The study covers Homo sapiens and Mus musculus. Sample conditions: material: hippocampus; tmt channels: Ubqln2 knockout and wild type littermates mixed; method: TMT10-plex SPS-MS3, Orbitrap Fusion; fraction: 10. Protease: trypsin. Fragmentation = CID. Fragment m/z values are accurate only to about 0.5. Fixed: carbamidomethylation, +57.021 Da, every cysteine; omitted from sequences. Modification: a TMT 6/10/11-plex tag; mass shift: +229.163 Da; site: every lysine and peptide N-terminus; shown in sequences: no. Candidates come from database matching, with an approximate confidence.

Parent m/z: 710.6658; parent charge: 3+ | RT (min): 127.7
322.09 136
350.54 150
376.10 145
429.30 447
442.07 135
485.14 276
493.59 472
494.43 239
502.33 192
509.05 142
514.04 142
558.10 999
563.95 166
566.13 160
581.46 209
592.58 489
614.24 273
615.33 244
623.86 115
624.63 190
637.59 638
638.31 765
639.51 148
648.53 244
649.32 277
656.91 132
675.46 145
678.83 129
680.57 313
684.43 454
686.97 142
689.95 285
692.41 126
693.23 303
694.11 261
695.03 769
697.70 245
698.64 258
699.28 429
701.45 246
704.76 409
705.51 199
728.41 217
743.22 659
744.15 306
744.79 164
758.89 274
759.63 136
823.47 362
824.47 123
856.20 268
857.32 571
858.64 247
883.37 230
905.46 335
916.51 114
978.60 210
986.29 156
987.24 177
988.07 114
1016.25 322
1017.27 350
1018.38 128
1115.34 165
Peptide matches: {"VHDFEEQCIEEYFR": 0.99}
Mods: only the fixed ones
Precursor mass error: +1.3 ppm
Explained intensity: 39%
Backbone bonds with an ion: 10 of 13
Fragment matches: y2 at 322.09, b5²⁺ at 429.30, y3 at 485.14, b6²⁺ at 493.59, b7²⁺ at 558.10, y4 at 614.24, b8²⁺ or y9²⁺ at 637.59, parent-H2O³⁺ at 704.76, b4 at 728.41, y5 at 743.22, y5 M+1 at 744.15, b10²⁺ at 758.89, b11²⁺ at 823.47, y6 at 856.20, b5 at 857.32, b13²⁺ at 978.60, b6 at 986.29, y7 at 1016.25